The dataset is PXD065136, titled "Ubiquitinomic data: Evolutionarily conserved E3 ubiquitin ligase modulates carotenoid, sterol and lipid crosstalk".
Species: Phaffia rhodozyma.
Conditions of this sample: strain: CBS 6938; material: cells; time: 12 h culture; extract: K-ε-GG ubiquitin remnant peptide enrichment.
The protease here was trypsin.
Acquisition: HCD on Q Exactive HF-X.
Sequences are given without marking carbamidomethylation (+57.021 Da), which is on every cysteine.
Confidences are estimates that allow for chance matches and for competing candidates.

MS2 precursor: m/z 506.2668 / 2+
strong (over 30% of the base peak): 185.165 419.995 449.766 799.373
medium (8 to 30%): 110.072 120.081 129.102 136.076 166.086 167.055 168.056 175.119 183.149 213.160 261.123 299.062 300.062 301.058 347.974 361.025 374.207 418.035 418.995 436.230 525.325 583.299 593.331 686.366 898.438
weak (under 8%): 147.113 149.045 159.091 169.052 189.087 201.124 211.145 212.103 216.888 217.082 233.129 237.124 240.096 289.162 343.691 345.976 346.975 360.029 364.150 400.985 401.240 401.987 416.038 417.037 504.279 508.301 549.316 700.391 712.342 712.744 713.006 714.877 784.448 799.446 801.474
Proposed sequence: LVSEFFGGR (prob. 99%)
Mods: none; Chemical formula: C47H70N12O13; Precursor error: +0.5 ppm; Matched intensity: 37%; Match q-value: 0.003; From protein: non-chaperonin molecular chaperone ATPase (A0A0F7ST05); Species: Phaffia rhodozyma; Precursor neutral mass: 1010.519 Da; Termini: one end was not made by the enzyme; Residues the ladder does not order: none
Matched peaks: 120.081 immonium F | 175.119 y1 | 185.165 a2 | 213.160 b2 | 289.162 y3 | 364.150 int(SEF) | 436.230 y4 | 583.299 y5 | 712.342 y6 | 799.373 y7 | 898.438 y8